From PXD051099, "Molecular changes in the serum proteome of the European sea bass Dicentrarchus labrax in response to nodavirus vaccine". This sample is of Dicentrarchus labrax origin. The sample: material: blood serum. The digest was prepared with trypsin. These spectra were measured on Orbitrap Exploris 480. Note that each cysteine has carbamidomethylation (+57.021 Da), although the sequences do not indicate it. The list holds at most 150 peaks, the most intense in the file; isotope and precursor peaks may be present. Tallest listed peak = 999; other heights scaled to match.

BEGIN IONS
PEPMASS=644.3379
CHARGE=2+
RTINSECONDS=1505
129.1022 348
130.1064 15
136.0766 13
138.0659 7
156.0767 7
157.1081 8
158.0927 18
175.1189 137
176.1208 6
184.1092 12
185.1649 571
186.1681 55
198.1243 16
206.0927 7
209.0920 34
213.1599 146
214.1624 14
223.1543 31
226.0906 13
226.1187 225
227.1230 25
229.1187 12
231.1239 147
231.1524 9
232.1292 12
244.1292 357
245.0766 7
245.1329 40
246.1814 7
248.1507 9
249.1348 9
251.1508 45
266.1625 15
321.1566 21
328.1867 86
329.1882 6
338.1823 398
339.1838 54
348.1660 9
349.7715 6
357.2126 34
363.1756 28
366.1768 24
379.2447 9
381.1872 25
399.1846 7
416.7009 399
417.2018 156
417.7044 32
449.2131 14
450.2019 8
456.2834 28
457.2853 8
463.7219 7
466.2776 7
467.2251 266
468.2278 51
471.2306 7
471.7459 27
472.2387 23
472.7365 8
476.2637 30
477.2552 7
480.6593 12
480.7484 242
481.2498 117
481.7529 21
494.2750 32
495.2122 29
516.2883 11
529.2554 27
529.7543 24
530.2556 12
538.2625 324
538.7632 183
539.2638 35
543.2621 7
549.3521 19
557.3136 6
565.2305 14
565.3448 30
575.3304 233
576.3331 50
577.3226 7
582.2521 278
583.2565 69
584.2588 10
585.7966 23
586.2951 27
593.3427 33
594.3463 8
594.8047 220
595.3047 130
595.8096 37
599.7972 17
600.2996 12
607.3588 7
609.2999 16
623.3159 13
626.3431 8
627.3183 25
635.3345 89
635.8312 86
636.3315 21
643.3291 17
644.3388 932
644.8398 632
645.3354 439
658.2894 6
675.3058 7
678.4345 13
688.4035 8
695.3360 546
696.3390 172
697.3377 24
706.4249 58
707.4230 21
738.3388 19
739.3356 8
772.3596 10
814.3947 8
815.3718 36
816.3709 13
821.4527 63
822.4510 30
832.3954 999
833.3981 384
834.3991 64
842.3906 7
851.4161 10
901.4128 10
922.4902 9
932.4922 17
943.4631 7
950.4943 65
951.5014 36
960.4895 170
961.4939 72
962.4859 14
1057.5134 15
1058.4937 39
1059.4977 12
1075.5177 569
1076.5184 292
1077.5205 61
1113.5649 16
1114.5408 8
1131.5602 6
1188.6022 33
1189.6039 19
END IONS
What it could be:
- VIDKHIDEYR, probability 99%
Modified residues: none
Molecular formula: C57H90N16O18
Bond coverage: 9 of 9
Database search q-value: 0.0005
From protein: Apolipoprotein A-I (LOC127362115, A0A8P4GDQ8)
Position in protein: 127-136
Cleavage: one end was not made by the enzyme
Residues the ladder does not order: none
Peak labels:
- 136.0766: Imm-Y
- 157.1081: y1-H2O
- 158.0927: y1-NH3
- 175.1189: y1
- 176.1208: y1 M+1
- 185.1649: a2
- 186.1681: a2 M+1
- 213.1599: b2
- 214.1624: b2 M+1
- 223.1543: HI-CO internal
- 229.1187: ID internal
- 244.1292: DK internal
- 245.0766: DE internal
- 245.1329: DK internal M+1
- 251.1508: HI internal
- 266.1625: KH internal
- 321.1566: y2-NH3
- 328.1867: b3
- 329.1882: b3 M+1
- 338.1823: y2
- 339.1838: y2 M+1
- 357.2126: IDK internal
- 366.1768: HID internal
- 379.2447: KHI internal
- 381.1872: DKH internal
- 416.7009: y6 2+
- 417.2018: y6 2+ M+1
- 417.7044: y6 2+ M+2
- 449.2131: y3-H2O
- 450.2019: y3-NH3
- 456.2834: b4
- 457.2853: b4 M+1
- 467.2251: y3
- 468.2278: y3 M+1
- 471.7459: y7-H2O 2+
- 472.2387: y7-NH3 2+
- 472.7365: y7-NH3 2+ M+1
- 480.7484: y7 2+
- 481.2498: y7 2+ M+1
- 481.7529: y7 2+ M+2
- 494.2750: IDKH internal
- 529.2554: y8-H2O 2+
- 529.7543: y8-H2O 2+ M+1
- 530.2556: y8-H2O 2+ M+2
- 538.2625: y8 2+
- 538.7632: y8 2+ M+1
- 539.2638: y8 2+ M+2
- 565.2305: y4-NH3
- 565.3448: a5
- 575.3304: b5-H2O
- 576.3331: b5-H2O M+1
- 582.2521: y4
- 583.2565: y4 M+1
- 584.2588: y4 M+2
- 585.7966: y9-H2O 2+
- 586.2951: y9-NH3 2+
- 593.3427: b5
- 594.3463: b5 M+1
- 594.8047: y9 2+
- 595.3047: y9 2+ M+1
- 595.8096: y9 2+ M+2
- 635.3345: parent-H2O 2+
- 635.8312: parent-H2O 2+ M+1
- 636.3315: parent-H2O 2+ M+2
- 644.3388: parent 2+
- 644.8398: parent 2+ M+1
- 645.3354: parent 2+ M+2
- 678.4345: a6
- 695.3360: y5
- 696.3390: y5 M+1
- 697.3377: y5 M+2
- 706.4249: b6
- 707.4230: b6 M+1
- 815.3718: y6-NH3
- 816.3709: y6-NH3 M+1
- 821.4527: b7
- 822.4510: b7 M+1
- 832.3954: y6
- 833.3981: y6 M+1
- 834.3991: y6 M+2
- 932.4922: b8-H2O
- 943.4631: y7-NH3
- 950.4943: b8
- 951.5014: b8 M+1
- 960.4895: y7
- 961.4939: y7 M+1
- 1057.5134: y8-H2O
- 1058.4937: y8-NH3
- 1059.4977: y8-NH3 M+1
- 1075.5177: y8
- 1076.5184: y8 M+1
- 1077.5205: y8 M+2
- 1113.5649: b9
- 1188.6022: y9
- 1189.6039: y9 M+1